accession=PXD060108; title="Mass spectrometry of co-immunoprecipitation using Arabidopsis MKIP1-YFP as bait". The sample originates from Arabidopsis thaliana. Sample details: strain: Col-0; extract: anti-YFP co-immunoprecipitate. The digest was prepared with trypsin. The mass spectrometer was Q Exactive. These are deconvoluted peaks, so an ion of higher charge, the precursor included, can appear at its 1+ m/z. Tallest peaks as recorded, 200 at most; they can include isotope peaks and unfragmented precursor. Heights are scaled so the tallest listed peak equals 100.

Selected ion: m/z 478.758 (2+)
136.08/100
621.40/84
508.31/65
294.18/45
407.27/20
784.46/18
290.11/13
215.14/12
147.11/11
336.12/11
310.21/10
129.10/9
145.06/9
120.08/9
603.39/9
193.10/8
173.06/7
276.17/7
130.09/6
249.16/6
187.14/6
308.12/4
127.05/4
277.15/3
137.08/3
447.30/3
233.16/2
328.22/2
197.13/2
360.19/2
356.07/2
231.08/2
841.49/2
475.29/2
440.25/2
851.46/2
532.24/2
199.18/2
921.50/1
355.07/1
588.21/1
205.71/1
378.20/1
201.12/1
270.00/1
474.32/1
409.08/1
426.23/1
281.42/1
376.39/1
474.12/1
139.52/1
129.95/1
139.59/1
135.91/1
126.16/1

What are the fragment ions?
147.11 = y1 +K, 294.18 = y2 +F, 407.27 = y3 +L, 508.31 = y4 +T, 621.40 = y5 +L, 784.46 = y6 +Y, 841.49 = y7 +G, 173.06 = b2 +DG, 336.12 = b3 +Y, 129.10 = y1-H2O, 130.09 = y1-NH3, 276.17 = y2-H2O, 277.15 = y2-NH3, 603.39 = y5-H2O, 532.24 = b5-H2O, 145.06 = a2, 308.12 = a3, 187.14 = internal-LT-CO, 197.13 = internal-LT-H2O, 215.14 = internal-LT, 310.21 = internal-LTL-H2O, 328.22 = internal-LTL, 360.19 = internal-YLT-H2O, 378.20 = internal-YLT, 475.29 = internal-LTLF, 120.08 = imm. F, 136.08 = imm. Y, 137.08 = imm. Y iso1

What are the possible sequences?
DGYLTLFK (0.99)

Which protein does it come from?
Protein ILITYHIA (ILA, F4I893), residues 1782 to 1789; the same sequence is also encoded elsewhere (other genes: 4).

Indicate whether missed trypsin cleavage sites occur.
Missed sites: 0.